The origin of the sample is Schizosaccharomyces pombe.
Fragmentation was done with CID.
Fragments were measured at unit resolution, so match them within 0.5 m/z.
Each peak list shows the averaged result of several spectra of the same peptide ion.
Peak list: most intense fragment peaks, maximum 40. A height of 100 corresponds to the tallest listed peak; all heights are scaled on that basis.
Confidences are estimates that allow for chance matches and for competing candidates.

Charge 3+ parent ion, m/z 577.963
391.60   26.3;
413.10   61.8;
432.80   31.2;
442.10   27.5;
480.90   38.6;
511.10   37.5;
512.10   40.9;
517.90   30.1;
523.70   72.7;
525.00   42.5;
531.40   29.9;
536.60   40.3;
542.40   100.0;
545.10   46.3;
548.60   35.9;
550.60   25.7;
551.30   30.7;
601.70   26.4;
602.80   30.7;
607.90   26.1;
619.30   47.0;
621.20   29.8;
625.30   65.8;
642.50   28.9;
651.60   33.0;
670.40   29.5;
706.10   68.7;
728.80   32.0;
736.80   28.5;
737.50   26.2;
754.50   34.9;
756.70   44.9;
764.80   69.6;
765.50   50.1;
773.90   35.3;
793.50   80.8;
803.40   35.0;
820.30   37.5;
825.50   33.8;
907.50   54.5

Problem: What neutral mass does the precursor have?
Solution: In daltons, 1730.867, from (m/z − 1.00728) × 3.

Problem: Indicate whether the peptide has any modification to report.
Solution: No, none.

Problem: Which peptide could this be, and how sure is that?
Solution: NANIVIEASNSTELEK - 99%

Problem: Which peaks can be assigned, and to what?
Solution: 413.10 is b4 or b8^2+, 512.10 is b5, 601.70 is y11-H2O^2+, 607.90 is b12^2+, 619.30 is y5, 625.30 is b6, 706.10 is y6, 728.80 is b14^2+, 773.90 is y14^2+, 793.50 is b15^2+, 820.30 is y7, 825.50 is b8, 907.50 is y8

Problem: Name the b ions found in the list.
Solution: b5, b6, b8, b12, b14 and b15.